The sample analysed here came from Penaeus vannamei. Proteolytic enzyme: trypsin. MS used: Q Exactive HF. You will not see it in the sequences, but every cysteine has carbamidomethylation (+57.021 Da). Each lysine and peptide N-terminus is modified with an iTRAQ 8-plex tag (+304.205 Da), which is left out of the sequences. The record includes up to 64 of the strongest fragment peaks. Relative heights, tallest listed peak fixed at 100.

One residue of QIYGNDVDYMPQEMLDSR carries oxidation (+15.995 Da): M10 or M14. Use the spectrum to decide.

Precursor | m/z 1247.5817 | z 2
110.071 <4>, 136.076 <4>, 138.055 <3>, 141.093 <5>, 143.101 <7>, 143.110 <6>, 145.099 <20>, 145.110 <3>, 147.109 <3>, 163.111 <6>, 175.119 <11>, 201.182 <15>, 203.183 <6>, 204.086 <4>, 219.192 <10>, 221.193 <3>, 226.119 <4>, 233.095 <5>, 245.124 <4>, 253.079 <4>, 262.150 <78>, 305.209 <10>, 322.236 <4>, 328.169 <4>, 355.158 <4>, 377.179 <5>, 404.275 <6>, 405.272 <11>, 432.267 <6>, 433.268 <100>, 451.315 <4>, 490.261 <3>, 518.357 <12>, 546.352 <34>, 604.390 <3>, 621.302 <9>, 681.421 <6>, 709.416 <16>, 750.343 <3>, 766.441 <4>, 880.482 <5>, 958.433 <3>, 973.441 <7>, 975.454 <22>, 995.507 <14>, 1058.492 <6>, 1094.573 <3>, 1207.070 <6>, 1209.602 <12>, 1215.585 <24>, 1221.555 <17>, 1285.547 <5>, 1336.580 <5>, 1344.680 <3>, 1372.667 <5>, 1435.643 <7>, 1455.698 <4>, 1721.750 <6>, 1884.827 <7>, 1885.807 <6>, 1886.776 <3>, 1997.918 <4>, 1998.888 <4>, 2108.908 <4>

The site is M10, and the peptide is written QIYGNDVDYM[Oxidation]PQEMLDSR. M10 fits y5 at 621.302 and y8 at 975.454; the alternative, M14, fails to.

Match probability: 99%
Matched peaks: 175.119 [y1], 262.150 [y2], 377.179 [y3], 490.261 [y4], 621.302 [y5], 750.343 [y6], 975.454 [y8], 1285.547 [y10], 433.268 [b1], 546.352 [b2], 709.416 [b3], 766.441 [b4], 880.482 [b5], 995.507 [b6], 1094.573 [b7], 1209.602 [b8], 1372.667 [b9], 245.124 [y2-NH3], 958.433 [y8-NH3], 1058.492 [y9-CH4SO], 1221.555 [y10-CH4SO], 1336.580 [y11-CH4SO], 1435.643 [y12-CH4SO], 1721.750 [y15-CH4SO], 1455.698 [b10-CH4SO], 405.272 [a1], 518.357 [a2], 681.421 [a3], 1215.585 [precursor-CH4SO²⁺], 226.119 [PQ internal], 355.158 [PQE internal], 136.076 [Imm-Y]